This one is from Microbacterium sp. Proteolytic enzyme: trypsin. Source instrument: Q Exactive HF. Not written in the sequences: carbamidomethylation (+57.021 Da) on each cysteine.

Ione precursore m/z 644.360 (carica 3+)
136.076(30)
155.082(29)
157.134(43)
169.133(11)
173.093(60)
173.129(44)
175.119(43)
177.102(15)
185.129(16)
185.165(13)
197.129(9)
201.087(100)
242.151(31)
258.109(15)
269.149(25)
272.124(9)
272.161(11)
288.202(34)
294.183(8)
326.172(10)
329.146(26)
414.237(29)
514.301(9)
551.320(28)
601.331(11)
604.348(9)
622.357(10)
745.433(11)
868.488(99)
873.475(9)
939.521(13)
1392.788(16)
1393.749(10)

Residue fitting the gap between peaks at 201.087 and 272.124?
Spacing 71.037 -> alanine (A), residue mass 71.037.

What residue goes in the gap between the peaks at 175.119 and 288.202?
gap=113.083; residue=leucine or isoleucine (L/I); residue mass=113.084

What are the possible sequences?
AEAGLPPVEKAPGLSPELR (99%)

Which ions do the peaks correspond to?
155.082 internal PG | 169.133 internal PV-CO | 173.093 a2 | 175.119 y1 | 197.129 internal PV | 201.087 b2 | 242.151 internal AGL | 258.109 internal EAG | 272.124 b3 | 288.202 y2 | 294.183 internal PPV | 326.172 internal PVE | 329.146 b4 | 514.301 y4 | 551.320 internal PPVEK | 601.331 y5 | 622.357 internal PPVEKA | 868.488 y8 | 939.521 y9 | 1392.788 y13

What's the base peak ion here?
Peak at m/z 201.087, assigned b2: the first 2 residues (AE), charge 1+.

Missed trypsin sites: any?
Yes; the enzyme missed 1, after K10.

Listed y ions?
y1, y2, y4, y5, y8, y9 and y13.

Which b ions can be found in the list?
b2, b3 and b4.